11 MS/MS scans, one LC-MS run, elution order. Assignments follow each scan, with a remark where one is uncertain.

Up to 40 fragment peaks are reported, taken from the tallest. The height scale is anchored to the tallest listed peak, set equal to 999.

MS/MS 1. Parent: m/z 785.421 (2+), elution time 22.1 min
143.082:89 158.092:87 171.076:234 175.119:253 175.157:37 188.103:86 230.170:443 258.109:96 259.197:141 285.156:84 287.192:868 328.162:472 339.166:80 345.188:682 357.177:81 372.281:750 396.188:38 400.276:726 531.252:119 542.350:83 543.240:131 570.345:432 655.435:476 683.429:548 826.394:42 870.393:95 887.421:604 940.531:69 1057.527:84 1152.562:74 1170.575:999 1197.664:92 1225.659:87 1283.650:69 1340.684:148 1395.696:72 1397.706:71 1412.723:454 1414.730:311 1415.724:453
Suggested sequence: [TMT6plex]-GLP[Oxidation]GIP[Oxidation]GSVGEP[Oxidation]GR, probability 0.75
Neutral mass: 1568.827 Da
Fragment annotation:
m/z 143.082: int(P[Oxidation]G-28)
m/z 158.092: y1-17
m/z 171.076: int(P[Oxidation]G)
m/z 175.119: y1
m/z 230.170: tag ion
m/z 258.109: int(P[Oxidation]GS)
m/z 259.197: a1
m/z 287.192: b1
m/z 328.162: y3-17
m/z 345.188: y3
m/z 357.177: int(P[Oxidation]GSV)
m/z 372.281: a2
m/z 400.276: b2
m/z 531.252: y5
m/z 542.350: a4
m/z 543.240: int(P[Oxidation]GSVGE)
m/z 570.345: b4
m/z 655.435: a5
m/z 683.429: b5
m/z 870.393: y9-17
m/z 887.421: y9
m/z 940.531: b8
m/z 1057.527: y11
m/z 1152.562: y12-18
m/z 1170.575: y12
m/z 1197.664: a11
m/z 1225.659: b11
m/z 1283.650: y13

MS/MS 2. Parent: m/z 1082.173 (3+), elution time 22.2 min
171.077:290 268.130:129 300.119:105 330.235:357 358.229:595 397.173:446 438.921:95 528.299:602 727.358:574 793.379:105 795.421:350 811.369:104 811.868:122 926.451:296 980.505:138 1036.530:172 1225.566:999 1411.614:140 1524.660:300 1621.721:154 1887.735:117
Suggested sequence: [TMT6plex]-GAP[Oxidation]GPP[Oxidation]GPSGPQGFTGPP[Oxidation]GEP[Oxidation]GEAGAPGPM[Oxidation]GPR, probability 0.25 / [TMT6plex]-GAP[Oxidation]GP[Oxidation]PGPSGPQGFTGPP[Oxidation]GEP[Oxidation]GEAGAP[Oxidation]GPMGPR, probability 0.10
The site of the modification is ambiguous.
Neutral mass: 3243.497 Da
Fragment annotation for the first candidate:
m/z 171.077: int(P[Oxidation]G)
m/z 268.130: int(P[Oxidation]GP)
m/z 300.119: int(P[Oxidation]GE)
m/z 330.235: a2
m/z 358.229: b2
m/z 397.173: int(PP[Oxidation]GE)
m/z 528.299: b4
m/z 727.358: y7
m/z 795.421: b7
m/z 811.369: y17^2
m/z 811.868: y17^2 13C
m/z 926.451: y10
m/z 1036.530: b10
m/z 1225.566: y13
m/z 1621.721: y17

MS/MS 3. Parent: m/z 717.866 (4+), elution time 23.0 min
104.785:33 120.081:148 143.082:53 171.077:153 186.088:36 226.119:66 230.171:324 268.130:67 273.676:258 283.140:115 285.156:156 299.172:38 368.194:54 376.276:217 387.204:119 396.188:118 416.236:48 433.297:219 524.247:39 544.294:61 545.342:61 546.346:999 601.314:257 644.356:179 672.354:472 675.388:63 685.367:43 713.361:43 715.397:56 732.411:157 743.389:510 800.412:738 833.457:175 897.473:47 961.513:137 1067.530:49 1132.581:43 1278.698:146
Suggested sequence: [TMT6plex]-GEQGAAGPP[Oxidation]GFQGLP[Oxidation]GPQGATGEP[Oxidation]GK[TMT6plex], probability 0.70
Neutral mass: 2867.435 Da
Fragment annotation:
m/z 120.081: imm(F)
m/z 143.082: int(AA)
m/z 171.077: int(P[Oxidation]G)
m/z 186.088: int(QG)
m/z 226.119: int(PQ)
m/z 230.171: tag ion
m/z 268.130: int(GPP[Oxidation])
m/z 273.676: y3^2
m/z 283.140: int(GPQ)
m/z 299.172: int(QGL)
m/z 376.276: y1
m/z 396.188: int(P[Oxidation]GPQ)
m/z 416.236: b2
m/z 433.297: y2
m/z 524.247: int(P[Oxidation]GPQGA)
m/z 544.294: b3
m/z 546.346: y3
m/z 601.314: b4
m/z 644.356: a5
m/z 672.354: b5
m/z 675.388: y4
m/z 713.361: precursor-18^4
m/z 715.397: a6
m/z 732.411: y5
m/z 743.389: b6
m/z 800.412: b7
m/z 833.457: y6
m/z 961.513: y8
m/z 1067.530: b10

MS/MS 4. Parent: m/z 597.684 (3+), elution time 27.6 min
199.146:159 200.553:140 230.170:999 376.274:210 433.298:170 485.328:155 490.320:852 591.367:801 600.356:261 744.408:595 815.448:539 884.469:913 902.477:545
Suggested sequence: [TMT6plex]-AIADSGASVVVTGGK[TMT6plex] as its M+1 isotope, probability 0.99
Mods: a TMT 6/10/11-plex tag on the N-terminus and a TMT 6/10/11-plex tag on K15 | Calculated mass: 1789.0351 Da | Protein match: T-complex protein 1 subunit theta isoform X1 (cct8, A0ACD6B7F7) | Neutral mass: 1790.030 Da (M+1 peak)
Fragment annotation:
m/z 199.146: int(VV)
m/z 230.170: tag ion
m/z 376.274: y1
m/z 433.298: y2
m/z 485.328: b3
m/z 490.320: y3
m/z 591.367: y4
m/z 600.356: b4
m/z 744.408: b6
m/z 815.448: b7
m/z 884.469: b8-18
m/z 902.477: b8

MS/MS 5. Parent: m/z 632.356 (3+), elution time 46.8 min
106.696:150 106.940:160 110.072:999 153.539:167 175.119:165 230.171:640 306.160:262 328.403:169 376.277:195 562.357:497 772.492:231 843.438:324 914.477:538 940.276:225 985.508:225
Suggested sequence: [TMT6plex]-IDVNGDAAHPLWK[TMT6plex] as its M+1 isotope, probability 0.99
Mods: a TMT 6/10/11-plex tag on the N-terminus and a TMT 6/10/11-plex tag on K13 | Calculated mass: 1893.0514 Da | Protein match: Glutathione peroxidase (gpx4b, A0A8M1N743) | Neutral mass: 1894.046 Da (M+1 peak)
Fragment annotation:
m/z 110.072: imm(H)
m/z 230.171: tag ion
m/z 376.277: y1
m/z 562.357: y2
m/z 772.492: y4
m/z 843.438: b6
m/z 914.477: b7
m/z 985.508: b8

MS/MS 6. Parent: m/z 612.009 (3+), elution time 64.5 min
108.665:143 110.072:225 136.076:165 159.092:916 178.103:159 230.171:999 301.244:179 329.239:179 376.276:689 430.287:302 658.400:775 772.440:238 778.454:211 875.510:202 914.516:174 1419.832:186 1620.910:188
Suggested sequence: [TMT6plex]-SILDNWPDTSVK[TMT6plex] as its M+1 isotope, probability 0.99
Mods: a TMT 6/10/11-plex tag on the N-terminus and a TMT 6/10/11-plex tag on K12 | Calculated mass: 1832.0086 Da | Protein match: NAD-dependent malic enzyme, mitochondrial isoform X1 (me2, A0AC58JIG3) | Neutral mass: 1833.005 Da (M+1 peak)
Fragment annotation:
m/z 159.092: imm(W)
m/z 230.171: tag ion
m/z 376.276: y1
m/z 430.287: b2
m/z 658.400: b4
m/z 772.440: b5
m/z 778.454: y5
m/z 875.510: y6

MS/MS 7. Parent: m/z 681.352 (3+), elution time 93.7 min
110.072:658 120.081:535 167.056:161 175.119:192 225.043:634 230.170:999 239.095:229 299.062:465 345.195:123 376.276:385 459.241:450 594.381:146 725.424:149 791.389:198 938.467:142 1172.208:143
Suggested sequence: [TMT6plex]-NN[Deamidated]GAGFFLEHMAFK[TMT6plex], probability 0.45 / [TMT6plex]-N[Deamidated]NGAGFFLEHMAFK[TMT6plex], probability 0.45
The site of the modification is ambiguous.
Protein match: Mitochondrial-processing peptidase subunit beta (uqcrc1, Q6PBH6) | Neutral mass: 2041.034 Da
Fragment annotation for the first candidate:
m/z 110.072: imm(H)
m/z 120.081: imm(F)
m/z 230.170: tag ion
m/z 376.276: y1
m/z 459.241: b2
m/z 594.381: y3
m/z 725.424: y4
m/z 791.389: b6

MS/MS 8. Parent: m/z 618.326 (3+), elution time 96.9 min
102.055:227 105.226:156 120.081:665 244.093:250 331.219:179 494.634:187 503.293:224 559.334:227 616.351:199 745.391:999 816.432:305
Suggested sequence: [TMT6plex]-TVEGEAASFLDQISR as its M+1 isotope, probability 0.90
Mods: a TMT 6/10/11-plex tag on the N-terminus | Calculated mass: 1850.9577 Da | Protein match: Proteasome activator complex subunit 3 (psme3, Q7ZU20) | Neutral mass: 1851.956 Da (M+1 peak)
Fragment annotation:
m/z 102.055: imm(E)
m/z 120.081: imm(F)
m/z 244.093: int(DQ)
m/z 331.219: b1
m/z 503.293: y4
m/z 559.334: b3
m/z 616.351: b4
m/z 745.391: b5
m/z 816.432: b6

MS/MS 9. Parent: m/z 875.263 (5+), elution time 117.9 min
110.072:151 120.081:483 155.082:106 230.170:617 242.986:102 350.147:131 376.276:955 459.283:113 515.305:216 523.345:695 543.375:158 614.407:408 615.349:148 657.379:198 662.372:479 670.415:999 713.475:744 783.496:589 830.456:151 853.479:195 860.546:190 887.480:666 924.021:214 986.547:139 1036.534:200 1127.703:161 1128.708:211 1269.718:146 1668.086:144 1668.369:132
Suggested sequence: [TMT6plex]-LISAVFPGIPDHLDAAVEC[Carbamidomethyl]PK[TMT6plex]PDC[Carbamidomethyl]PN[Deamidated]DTVIFFK[TMT6plex] as its M+1 isotope, probability 0.50 / [TMT6plex]-LISAVFPGIPDHLDAAVEC[Carbamidomethyl]PK[TMT6plex]PDC[Carbamidomethyl]PNDTVIFFK[TMT6plex] as its M+2 isotope, probability 0.40
The extra dalton could be deamidation or an isotope peak.
Protein match: Hemopexin (hpx, Q6PHG2) | Neutral mass: 4371.279 Da (M+1 peak)
Fragment annotation for the first candidate:
m/z 110.072: imm(H)
m/z 120.081: imm(F)
m/z 155.082: int(PG)
m/z 230.170: tag ion
m/z 350.147: int(PDH)
m/z 376.276: y1
m/z 523.345: y2
m/z 543.375: b3
m/z 614.407: b4
m/z 615.349: int(C[Carbamidomethyl]PK[TMT6plex])
m/z 670.415: y3
m/z 713.475: b5
m/z 783.496: y4
m/z 860.546: b6
m/z 924.021: b16^2
m/z 1127.703: b9
m/z 1128.708: b9 13C

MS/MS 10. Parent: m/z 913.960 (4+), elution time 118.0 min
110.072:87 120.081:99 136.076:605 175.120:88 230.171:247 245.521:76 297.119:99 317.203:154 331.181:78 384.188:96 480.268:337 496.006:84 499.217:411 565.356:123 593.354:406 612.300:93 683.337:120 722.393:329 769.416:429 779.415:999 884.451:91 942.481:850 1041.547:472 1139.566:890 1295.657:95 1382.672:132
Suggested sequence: [TMT6plex]-SYIEGYVPSQADIAVFDALSGVPSADLC[Carbamidomethyl]HALR as its M+2 isotope, probability 0.85
Mods: a TMT 6/10/11-plex tag on the N-terminus and carbamidomethylation on C28 | Calculated mass: 3649.8289 Da | Protein match: Elongation factor 1-beta (eef1b2, Q7ZV16) | Neutral mass: 3651.811 Da (M+2 peak)
Fragment annotation:
m/z 110.072: imm(H)
m/z 120.081: imm(F)
m/z 136.076: imm(Y)
m/z 175.120: y1
m/z 230.171: tag ion
m/z 317.203: b1
m/z 384.188: int(PSQA)
m/z 480.268: b2
m/z 499.217: int(PSQAD)
m/z 565.356: a3
m/z 593.354: b3
m/z 612.300: int(PSQADI)
m/z 683.337: y13-17^2
m/z 722.393: b4
m/z 769.416: y6
m/z 779.415: b5
m/z 884.451: y7
m/z 942.481: b6
m/z 1041.547: b7
m/z 1139.566: y10
m/z 1295.657: y12

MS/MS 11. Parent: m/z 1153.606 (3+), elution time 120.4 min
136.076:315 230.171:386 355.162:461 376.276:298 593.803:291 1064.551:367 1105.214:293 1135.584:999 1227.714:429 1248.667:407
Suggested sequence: [TMT6plex]-SILGGEYDALPEQAFYM[Oxidation]VGPIEEVVQK[TMT6plex] as its M+2 isotope, probability 0.35 / [TMT6plex]-SILGGEYDALP[Oxidation]EQAFYMVGPIEEVVQK[TMT6plex] as its M+2 isotope, probability 0.25
The site of the modification is ambiguous.
Neutral mass: 3457.796 Da (M+2 peak)
Fragment annotation for the first candidate:
m/z 136.076: imm(Y)
m/z 230.171: tag ion
m/z 355.162: int(PEQ)
m/z 376.276: y1
m/z 1064.551: b8
m/z 1135.584: b9
m/z 1227.714: y9
m/z 1248.667: b10

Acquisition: The sample under study is from Danio rerio. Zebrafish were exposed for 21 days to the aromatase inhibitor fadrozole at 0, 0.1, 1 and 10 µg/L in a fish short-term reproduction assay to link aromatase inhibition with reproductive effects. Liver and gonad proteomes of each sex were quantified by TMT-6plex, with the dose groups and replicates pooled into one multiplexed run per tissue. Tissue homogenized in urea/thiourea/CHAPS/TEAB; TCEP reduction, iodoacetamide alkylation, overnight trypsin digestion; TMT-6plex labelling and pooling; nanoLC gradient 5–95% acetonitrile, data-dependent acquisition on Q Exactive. Recorded for this sample: material: testis; time: 21 days exposure. Cleaved with trypsin. The instrument was Q Exactive.